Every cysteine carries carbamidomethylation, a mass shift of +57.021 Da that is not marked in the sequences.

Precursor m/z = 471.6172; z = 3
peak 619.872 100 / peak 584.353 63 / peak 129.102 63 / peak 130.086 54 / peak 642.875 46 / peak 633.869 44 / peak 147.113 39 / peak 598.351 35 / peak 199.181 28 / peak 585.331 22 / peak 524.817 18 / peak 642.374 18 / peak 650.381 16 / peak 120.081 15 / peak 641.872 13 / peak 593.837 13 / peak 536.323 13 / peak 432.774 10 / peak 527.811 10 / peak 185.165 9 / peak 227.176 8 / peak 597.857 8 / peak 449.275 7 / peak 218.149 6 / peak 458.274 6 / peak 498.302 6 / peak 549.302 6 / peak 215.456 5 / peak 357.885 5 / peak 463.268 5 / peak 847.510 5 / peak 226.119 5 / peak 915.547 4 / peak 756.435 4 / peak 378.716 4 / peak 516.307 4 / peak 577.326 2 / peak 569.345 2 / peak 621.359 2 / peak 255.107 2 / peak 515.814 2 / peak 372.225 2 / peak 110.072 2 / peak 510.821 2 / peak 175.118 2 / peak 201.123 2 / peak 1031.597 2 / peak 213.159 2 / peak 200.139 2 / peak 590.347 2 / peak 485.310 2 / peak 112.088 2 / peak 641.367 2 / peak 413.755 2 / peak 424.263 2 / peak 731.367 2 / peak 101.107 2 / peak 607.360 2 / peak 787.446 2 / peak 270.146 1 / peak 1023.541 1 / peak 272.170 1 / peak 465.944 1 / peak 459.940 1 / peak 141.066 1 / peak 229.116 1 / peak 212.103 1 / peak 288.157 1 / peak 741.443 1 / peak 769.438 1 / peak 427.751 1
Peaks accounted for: 129.102: y1-H2O; 130.086: y1-NH3; 633.869: b11 2+; 147.113: y1; 598.351: b10 2+; 199.181: a2; 585.331: y10-NH3 2+; 524.817: b9 2+; 642.374: y11-NH3 2+ iso1; 650.381: y11 2+; 120.081: immonium F; 641.872: y11-NH3 2+; 593.837: y10 2+; 536.323: y9 2+; 432.774: b7 2+; 527.811: y9-NH3 2+; 227.176: b2; 218.149: y2; 458.274: y8 2+; 498.302: b4; 549.302: y5; 357.885: y9 3+; 847.510: b7-NH3; 915.547: y8; 516.307: b9-NH3 2+; 515.814: b9-H2O 2+; 201.123: y2-NH3; 1031.597: b9-NH3; 200.139: y2-H2O; 112.088: immonium R-NH3; 641.367: y11-H2O 2+; 424.263: b7-NH3 2+; 101.107: immonium K; 465.944: prec-NH3 3+; 229.116: internal-ID
Peptide candidates:
1. LIDRPLRPSFAK (99%)
Mods: none; Monoisotopic mass: 1411.8300 Da; Mass error: -0.1 ppm; Intensity explained: 61%; Bond coverage: 8 of 11; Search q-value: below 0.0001; Residues whose order the peaks leave open: P5-R7, P8-S9

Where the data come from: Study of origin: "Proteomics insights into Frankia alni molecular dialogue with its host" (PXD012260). The analysed material came from Frankia alni ACN14a. The sample: strain: ACN14a. Proteins were cut into peptides with trypsin. Run on Q Exactive.